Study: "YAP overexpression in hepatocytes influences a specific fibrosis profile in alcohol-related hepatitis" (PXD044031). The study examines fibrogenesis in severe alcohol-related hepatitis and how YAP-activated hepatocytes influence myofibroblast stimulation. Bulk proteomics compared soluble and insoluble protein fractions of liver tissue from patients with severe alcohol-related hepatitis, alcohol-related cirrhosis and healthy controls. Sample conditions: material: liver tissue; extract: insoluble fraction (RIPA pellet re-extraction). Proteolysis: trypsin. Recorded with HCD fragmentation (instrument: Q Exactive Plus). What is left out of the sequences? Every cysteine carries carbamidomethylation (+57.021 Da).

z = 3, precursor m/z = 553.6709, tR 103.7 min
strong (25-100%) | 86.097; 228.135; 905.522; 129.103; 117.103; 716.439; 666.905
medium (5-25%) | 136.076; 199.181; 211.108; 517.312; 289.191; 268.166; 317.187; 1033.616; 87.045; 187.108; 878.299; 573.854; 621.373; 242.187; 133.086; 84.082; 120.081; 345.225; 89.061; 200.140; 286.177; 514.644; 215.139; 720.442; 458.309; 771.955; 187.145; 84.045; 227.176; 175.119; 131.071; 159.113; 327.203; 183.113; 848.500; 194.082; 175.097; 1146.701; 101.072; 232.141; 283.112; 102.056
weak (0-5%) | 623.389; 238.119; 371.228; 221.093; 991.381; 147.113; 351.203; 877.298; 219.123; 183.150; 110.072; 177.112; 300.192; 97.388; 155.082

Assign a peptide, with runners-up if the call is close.
#1 VQVSVLKGQVYILGR [confident]

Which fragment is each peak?
imm Q-NH3 = 84.045; imm K-NH3 = 84.082; imm L/I = 86.097; imm Q = 101.072; imm Y = 136.076; internal VS-CO = 159.113; y1+ = 175.119; internal VS = 187.108; internal IL-CO = 199.181; a2+ = 200.140; b2-NH3+ = 211.108; internal IL = 227.176; b2+ = 228.135; y2+ = 232.141; internal LK = 242.187; internal VSV-H2O = 268.166; internal VSV = 286.177; internal SVL = 300.192; b3+ = 327.203; y3+ = 345.225; y4+ = 458.309; y9++ = 517.312; y10++ = 573.854; y5+ = 621.373; y11++ = 623.389; y12++ = 666.905; y13++ = 716.439; y6+ = 720.442; y14-NH3++ = 771.955; y7+ = 848.500; y8+ = 905.522; y9+ = 1033.616; y10+ = 1146.701

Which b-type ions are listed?
b2 and b3.

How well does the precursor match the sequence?
Error +1.8 ppm vs. calculated m/z 553.6699.

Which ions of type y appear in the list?
y1, y2, y3, y4, y5, y6, y7, y8, y9, y10, y11, y12 and y13.